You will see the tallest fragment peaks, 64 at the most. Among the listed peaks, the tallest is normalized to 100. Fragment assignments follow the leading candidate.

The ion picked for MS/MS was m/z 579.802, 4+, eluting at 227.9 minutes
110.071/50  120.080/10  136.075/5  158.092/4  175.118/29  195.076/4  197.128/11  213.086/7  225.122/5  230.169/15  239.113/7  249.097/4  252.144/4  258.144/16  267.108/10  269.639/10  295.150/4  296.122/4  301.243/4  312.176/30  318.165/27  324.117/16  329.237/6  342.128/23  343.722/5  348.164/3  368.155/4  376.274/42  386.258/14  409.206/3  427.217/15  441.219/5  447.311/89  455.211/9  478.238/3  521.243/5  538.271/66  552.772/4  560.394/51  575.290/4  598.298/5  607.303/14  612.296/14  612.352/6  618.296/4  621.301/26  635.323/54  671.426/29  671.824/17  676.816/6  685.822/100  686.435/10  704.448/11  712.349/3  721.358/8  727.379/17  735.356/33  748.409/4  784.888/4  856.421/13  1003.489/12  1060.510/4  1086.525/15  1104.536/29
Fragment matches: 175.118 y1 +R, 312.176 y2 +H, 441.219 y3 +E, 538.271 y4 +P, 269.639 y4^2, 635.323 y5 +P, 318.165 y5^2, 748.409 y6 +L, 329.237 b1 +[TMT6plex]-V, 386.258 b2 +G, 612.352 b4 +PE, 727.379 b5 +D, 856.421 b6 +E, 1003.489 b7 +F, 1104.536 b8 +T, 621.301 b9^2 +H, 685.822 b10^2 +E, 735.356 b11^2 +V, 784.888 b12^2 +V, 158.092 y1-NH3, 295.150 y2-NH3, 521.243 y4-NH3, 618.296 y5-NH3, 1086.525 b8-H2O, 612.296 b9-H2O^2, 676.816 b10-H2O^2, 301.243 a1, 575.290 precursor-H2O^4, 239.113 internal TH, 249.097 internal HE-H2O, 267.108 internal HE, 324.117 internal PED-H2O, 342.128 internal PED, 368.155 internal THE, 110.071 H immonium, 120.080 F immonium, 230.169 cleaved tag
Best hit: [TMT6plex]-VGPEDEFTHEVVLPPEHR
Certainty: 99%
Alternative assignments: nothing close
Molecular formula: C101[13C]4H159N26[15N]O32
Bonds covered: 16 of 17
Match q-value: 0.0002
Observed mass: 2315.179 Da
Order not fixed by the main ion series: P3-E4

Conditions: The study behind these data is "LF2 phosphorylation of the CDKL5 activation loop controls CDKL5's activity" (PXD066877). Organism: Chlamydomonas reinhardtii. Sample details: method: TMT 6-plex, Q Exactive Plus. The digesting enzyme was trypsin. Peptide fragmentation: HCD.